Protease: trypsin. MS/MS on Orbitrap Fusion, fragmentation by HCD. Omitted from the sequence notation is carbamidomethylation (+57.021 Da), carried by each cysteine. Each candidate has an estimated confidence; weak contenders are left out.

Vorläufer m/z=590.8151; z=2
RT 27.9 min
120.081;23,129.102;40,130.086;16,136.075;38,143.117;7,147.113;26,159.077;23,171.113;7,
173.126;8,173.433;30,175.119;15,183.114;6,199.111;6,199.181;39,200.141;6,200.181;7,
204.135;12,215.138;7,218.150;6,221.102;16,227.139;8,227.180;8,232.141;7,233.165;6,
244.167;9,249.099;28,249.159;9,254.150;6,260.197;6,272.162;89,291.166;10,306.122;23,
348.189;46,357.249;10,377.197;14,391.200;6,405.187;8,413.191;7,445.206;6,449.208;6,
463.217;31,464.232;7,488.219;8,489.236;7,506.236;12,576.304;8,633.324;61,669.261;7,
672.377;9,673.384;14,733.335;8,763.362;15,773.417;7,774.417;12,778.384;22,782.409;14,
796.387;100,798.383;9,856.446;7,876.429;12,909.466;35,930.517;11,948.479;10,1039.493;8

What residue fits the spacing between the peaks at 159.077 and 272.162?
The gap comes to 113.085. The residue that fits is leucine or isoleucine (L/I), residue mass 113.084.

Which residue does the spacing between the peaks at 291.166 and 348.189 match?
Observed 57.023, residue mass 57.021, matched to glycine (G).

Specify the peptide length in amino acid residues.
12 residues in total.

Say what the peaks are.
147.113: y1 +K
204.135: y2 +G
291.166: y3 +S
348.189: y4 +G
463.217: y5 +N(deam)
576.304: y6 +I
633.324: y7 +G
796.387: y8 +Y
909.466: y9 +I
159.077: b2 +TG
272.162: b3 +L
129.102: y1-H2O
130.086: y1-NH3
445.206: y5-H2O
254.150: b3-H2O
244.167: a3
143.117: int(GL-CO)
171.113: int(GL)
449.208: int(YGIN(deam))
136.075: imm. Y

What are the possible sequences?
{"TGLIYGIN(deam)GSGK": 0.99}

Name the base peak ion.
m/z 796.387 is y8: the last 8 residues (YGINGSGK), charge 1+.

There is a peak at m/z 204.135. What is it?
The peak at m/z 204.135 is the ion y2, which here means the last 2 residues (GK), charge 1+.